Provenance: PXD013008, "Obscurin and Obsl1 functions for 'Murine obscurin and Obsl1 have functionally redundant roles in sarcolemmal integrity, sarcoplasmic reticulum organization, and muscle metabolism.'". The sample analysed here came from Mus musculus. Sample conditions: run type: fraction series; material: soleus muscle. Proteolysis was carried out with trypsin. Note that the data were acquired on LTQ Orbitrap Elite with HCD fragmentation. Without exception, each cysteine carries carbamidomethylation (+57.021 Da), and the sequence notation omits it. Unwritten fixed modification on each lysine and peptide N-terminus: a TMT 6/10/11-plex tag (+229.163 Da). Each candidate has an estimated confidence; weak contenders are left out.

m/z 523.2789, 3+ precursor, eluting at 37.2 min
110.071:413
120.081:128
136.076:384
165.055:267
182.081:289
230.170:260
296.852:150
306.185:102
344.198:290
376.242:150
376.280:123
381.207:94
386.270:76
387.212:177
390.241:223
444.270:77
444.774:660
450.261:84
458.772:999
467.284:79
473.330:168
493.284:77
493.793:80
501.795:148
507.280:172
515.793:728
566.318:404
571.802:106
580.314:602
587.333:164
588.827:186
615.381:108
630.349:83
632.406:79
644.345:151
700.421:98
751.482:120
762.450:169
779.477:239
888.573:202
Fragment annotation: {"y1": 182.081, "b1": 386.270, "b3": 632.406, "b4": 779.477, "b4++": 390.241, "b5++": 458.772, "b6++": 515.793, "b7++": 580.314, "b8++": 644.345, "b3-NH3": 615.381, "b4-NH3": 762.450, "b5-NH3++": 450.261, "b6-NH3++": 507.280, "b7-NH3++": 571.802, "a4": 751.482, "Imm-H": 110.071, "Imm-F": 120.081, "Imm-Y": 136.076, "tag ion": 230.170}
Proposed sequence: RFVFHNEQVY (confidence 0.99)
Formula: C71[13C]4H107N18[15N]O18
Calculated mass: 1566.8146 Da
Precursor error: +0.2 ppm
Backbone bonds with an ion: 8 of 9
Source protein: Four and a half LIM domains protein 1 (Fhl1, P97447)
Position in protein: 263-272
Precursor neutral mass: 1566.815 Da